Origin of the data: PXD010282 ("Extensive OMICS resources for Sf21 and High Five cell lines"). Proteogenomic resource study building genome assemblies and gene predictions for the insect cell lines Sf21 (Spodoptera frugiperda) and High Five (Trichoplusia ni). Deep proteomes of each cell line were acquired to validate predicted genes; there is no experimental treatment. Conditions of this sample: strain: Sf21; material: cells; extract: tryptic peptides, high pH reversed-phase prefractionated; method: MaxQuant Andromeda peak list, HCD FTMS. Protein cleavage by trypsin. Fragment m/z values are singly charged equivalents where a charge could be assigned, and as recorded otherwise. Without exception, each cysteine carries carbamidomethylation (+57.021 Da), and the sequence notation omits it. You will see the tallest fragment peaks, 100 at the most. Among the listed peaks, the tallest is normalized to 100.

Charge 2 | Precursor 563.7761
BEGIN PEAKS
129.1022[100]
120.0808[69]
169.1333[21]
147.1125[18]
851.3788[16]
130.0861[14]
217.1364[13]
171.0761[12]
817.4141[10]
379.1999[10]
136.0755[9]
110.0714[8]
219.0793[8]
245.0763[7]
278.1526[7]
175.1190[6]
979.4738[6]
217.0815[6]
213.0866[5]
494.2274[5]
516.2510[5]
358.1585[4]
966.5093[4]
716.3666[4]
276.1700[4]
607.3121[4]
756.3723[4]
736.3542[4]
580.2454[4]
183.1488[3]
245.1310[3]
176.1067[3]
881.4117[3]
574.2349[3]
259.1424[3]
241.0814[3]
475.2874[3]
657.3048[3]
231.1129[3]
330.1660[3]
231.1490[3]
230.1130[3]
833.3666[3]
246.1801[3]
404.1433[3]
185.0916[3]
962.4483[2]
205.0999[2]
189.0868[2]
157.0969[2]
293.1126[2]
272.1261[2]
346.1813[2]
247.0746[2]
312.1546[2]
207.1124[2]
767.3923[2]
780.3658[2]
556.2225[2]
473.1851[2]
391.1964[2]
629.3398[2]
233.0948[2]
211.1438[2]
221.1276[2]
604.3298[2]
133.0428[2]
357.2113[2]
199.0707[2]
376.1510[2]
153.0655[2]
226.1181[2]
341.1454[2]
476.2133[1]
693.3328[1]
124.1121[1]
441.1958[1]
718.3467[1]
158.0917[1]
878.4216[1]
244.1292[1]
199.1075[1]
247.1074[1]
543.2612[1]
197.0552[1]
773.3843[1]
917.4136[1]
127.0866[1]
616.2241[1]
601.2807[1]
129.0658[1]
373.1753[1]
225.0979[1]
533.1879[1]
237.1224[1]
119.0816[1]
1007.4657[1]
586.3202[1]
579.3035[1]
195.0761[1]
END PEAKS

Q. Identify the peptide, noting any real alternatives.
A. FKDELDTMK (very high, 99%)

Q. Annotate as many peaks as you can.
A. 147.1125 (y1); 278.1526 (y2); 379.1999 (y3); 494.2274 (y4); 607.3121 (y5); 736.3542 (y6); 851.3788 (y7); 979.4738 (y8); 276.1700 (b2); 391.1964 (b3); 129.1022 (y1-H2O); 130.0861 (y1-NH3); 476.2133 (y4-H2O); 718.3467 (y6-H2O); 833.3666 (y7-H2O); 962.4483 (y8-NH3); 259.1424 (b2-NH3); 312.1546 (int(LDT-H2O)); 330.1660 (int(LDT)); 358.1585 (int(DEL)); 473.1851 (int(DELD)); 120.0808 (imm(F))

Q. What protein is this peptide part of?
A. DNA polymerase alpha subunit B (SFRICE_002105, A0A2H1WZ21, Spodoptera frugiperda), residues 59 to 67; the same sequence is also encoded elsewhere (other genes: 2).

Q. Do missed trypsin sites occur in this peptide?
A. 1 found, after K2.

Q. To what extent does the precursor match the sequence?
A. Referenced to the computed m/z of 563.7761, the error is 0.0 ppm.

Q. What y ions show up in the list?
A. y1, y2, y3, y4, y5, y6, y7 and y8.